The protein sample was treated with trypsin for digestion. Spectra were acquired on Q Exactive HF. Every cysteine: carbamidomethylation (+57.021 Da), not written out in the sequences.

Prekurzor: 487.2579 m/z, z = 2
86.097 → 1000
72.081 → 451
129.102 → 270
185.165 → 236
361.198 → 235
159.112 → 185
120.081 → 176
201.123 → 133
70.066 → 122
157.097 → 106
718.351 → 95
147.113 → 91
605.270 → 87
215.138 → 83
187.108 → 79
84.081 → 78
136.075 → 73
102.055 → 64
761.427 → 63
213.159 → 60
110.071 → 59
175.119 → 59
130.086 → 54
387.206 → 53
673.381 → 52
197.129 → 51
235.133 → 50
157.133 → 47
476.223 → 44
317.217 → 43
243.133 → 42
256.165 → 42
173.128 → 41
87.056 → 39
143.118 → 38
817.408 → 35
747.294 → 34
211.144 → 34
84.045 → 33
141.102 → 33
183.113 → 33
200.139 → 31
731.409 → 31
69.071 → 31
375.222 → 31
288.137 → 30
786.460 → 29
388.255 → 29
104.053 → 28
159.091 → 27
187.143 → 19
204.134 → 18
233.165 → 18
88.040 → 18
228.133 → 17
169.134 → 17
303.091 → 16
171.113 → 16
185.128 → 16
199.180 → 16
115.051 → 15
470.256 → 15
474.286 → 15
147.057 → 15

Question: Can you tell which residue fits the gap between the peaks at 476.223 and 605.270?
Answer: The spacing comes out at 129.047. That corresponds to glutamate (E), residue mass 129.043.

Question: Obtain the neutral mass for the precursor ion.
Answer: The neutral mass is 972.501 Da, from (m/z − 1.00728) × 2.

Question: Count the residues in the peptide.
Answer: It has 8 residues.

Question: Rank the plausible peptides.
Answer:
* GVVIEDWR - firm, 99%

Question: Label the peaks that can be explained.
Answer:
Imm-V 72.081
Imm-E-H2O 84.045
Imm-L/I 86.097
Imm-D 88.040
Imm-E 102.055
a2 129.102
b2 157.097
Imm-W 159.091
y1 175.119
int(VI-CO) 185.165
int(VI) 213.159
int(IE-CO) 215.138
int(IE) 243.133
b3 256.165
y2 361.198
y3 476.223
y4 605.270
y5 718.351

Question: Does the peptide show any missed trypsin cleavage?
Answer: No missed cleavages.

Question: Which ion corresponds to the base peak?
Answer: m/z 86.097 is labelled Imm-L/I, which refers to the immonium ion of leucine or isoleucine.

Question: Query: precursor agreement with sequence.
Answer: m/z (calc) = 487.2587; error = -1.7 ppm.